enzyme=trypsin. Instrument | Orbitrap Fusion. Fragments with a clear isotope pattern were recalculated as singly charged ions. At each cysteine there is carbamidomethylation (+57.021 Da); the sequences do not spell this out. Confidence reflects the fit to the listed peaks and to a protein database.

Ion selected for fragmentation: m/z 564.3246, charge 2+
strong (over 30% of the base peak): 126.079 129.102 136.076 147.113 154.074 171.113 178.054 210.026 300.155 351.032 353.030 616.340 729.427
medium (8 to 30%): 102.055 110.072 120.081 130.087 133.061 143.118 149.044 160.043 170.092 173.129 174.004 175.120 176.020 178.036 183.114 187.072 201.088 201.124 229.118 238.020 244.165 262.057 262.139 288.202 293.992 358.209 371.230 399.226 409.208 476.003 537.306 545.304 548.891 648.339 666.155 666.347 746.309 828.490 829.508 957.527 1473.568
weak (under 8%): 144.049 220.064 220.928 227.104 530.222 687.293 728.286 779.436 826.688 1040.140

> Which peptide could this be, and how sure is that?
VAEVLAQELR 0.99

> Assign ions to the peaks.
175.120 y1; 288.202 y2; 545.304 y4; 616.340 y5; 729.427 y6; 828.490 y7; 957.527 y8; 171.113 b2; 300.155 b3; 399.226 b4; 143.118 a2; 371.230 a4; 102.055 immonium E

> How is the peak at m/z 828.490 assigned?
Ion: y7. m/z: 828.490. Corresponds to the last 7 residues (VLAQELR), charge 1+.

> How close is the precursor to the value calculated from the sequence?
The theoretical m/z is 564.3246, which gives an error of 0.0 ppm.

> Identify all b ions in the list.
b2, b3 and b4.

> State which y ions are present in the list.
y1, y2, y4, y5, y6, y7 and y8.